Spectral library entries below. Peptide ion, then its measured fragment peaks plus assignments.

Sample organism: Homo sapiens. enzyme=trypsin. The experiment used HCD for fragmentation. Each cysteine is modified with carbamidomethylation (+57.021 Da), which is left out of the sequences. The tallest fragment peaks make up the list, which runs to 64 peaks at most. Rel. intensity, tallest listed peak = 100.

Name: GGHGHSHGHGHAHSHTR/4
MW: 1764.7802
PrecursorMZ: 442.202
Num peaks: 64
122.071 6
150.066 7
167.093 24
175.119 13 y1
190.953 14
195.088 47
200.937 24
209.103 6
225.098 21
228.968 21
229.974 10
234.099 28 b3-H2O
244.962 6
249.052 18
250.633 17 y4++
252.109 18 b3
254.947 100
261.965 25
264.111 6
267.063 31
276.166 7 y2
283.987 30
310.156 8 y5-H2O++
319.161 22 y5++
342.366 6
354.499 6
354.678 6 y6++
366.509 6
384.173 8
390.175 7
409.188 20
409.439 17
413.225 18 y3
413.520 7
413.690 25 y15++++
413.942 27 y15++++ iso1
414.190 25 y15++++ iso2
419.186 17
427.947 6 y16++++
429.191 7
433.203 13
433.447 14
433.699 7
437.703 17 parent-H2O++++
437.952 14 parent-NH3++++
438.200 21 parent-NH3++++ iso1
451.721 24 y8++
486.893 6
488.217 9
493.888 14
499.567 7
500.258 59 y4
505.567 32 y14+++
515.726 15
520.247 14 y9++
529.725 13 b11++
531.243 22
548.763 21 y10++
565.244 8 b12++
617.794 8
637.319 25 y5
670.286 6 b7
708.353 19 y6
902.438 6 y8
How sure: very high, 99%

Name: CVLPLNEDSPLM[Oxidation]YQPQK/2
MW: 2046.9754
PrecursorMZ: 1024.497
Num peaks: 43
148.264 3
175.166 2
183.149 15 internal LP-CO
211.144 3 internal LP
226.118 5 internal QP
325.185 29 internal PLN
356.160 4
372.223 67 y3
453.216 12
454.227 14 internal PLNE
482.267 3
483.257 4 y4-NH3
494.427 3
500.283 9 y4
566.301 4
569.257 19 internal PLNED
639.266 3
649.305 9 internal PLM[Oxidation]YQ
654.308 3
656.286 11 internal PLNEDS
663.345 9 y5
733.331 4 y12++
736.325 3
751.350 3
753.340 3
806.403 10 y14-CH4SO++
809.384 10 b7-NH3
811.376 3
829.396 13 y14-H2O++
829.547 3
829.893 28 y14-NH3++
838.403 100 y14++
894.948 3 y15++
895.431 3
960.504 4
1020.521 25 y8
1107.548 22 y9
1222.572 24 y10
1304.581 5
1351.616 12 y11
1353.601 3
1401.656 3 y12-CH4SO
1465.664 19 y12
How sure: very high, 99%

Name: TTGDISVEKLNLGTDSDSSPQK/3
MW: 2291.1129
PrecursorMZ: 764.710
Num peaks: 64
102.055 6 immonium E
110.072 6
112.076 6
120.081 9
129.102 73 y1-H2O
130.086 86 y1-NH3
136.075 8
147.113 16 y1
157.097 40
159.076 28 internal TG
175.108 100 a2
175.120 9
185.092 21 b2-H2O
201.123 9 internal IS
203.103 72 b2
226.119 21 internal PQ
240.134 24
242.113 19 b3-H2O
249.097 24
256.092 8 internal TGD-H2O
258.145 23 y2-NH3
274.103 28 internal TGD
299.139 6
316.151 6 internal DIS
354.213 7 y3-H2O
357.139 20 b4-H2O
362.177 6
372.225 80 y3
375.150 57 b4
459.256 8 y4
460.242 18 a5
470.223 16 b5-H2O
485.270 6 internal EKLN
488.235 8 b5
491.229 7
546.289 33 y5
661.312 7 y6
671.371 8
720.838 9
725.860 23
745.379 11 y14++
748.350 31 y7
784.452 21
785.351 12
809.888 6 y15++
824.452 8
863.386 26 y8
893.943 8 y17-H2O++
894.441 17 y17-NH3++
902.944 48 y17++
934.946 8
964.418 21 y9
1003.428 10 y10-H2O
1021.442 92 y10
1036.520 9 y20-H2O++
1036.995 17 y20-NH3++
1037.488 26 y20-NH3++ iso1
1045.511 32 y20++
1054.059 6
1057.541 6
1134.519 23 y11
1248.579 37 y12
1249.566 24
1361.638 23 y13
How sure: very high, 99%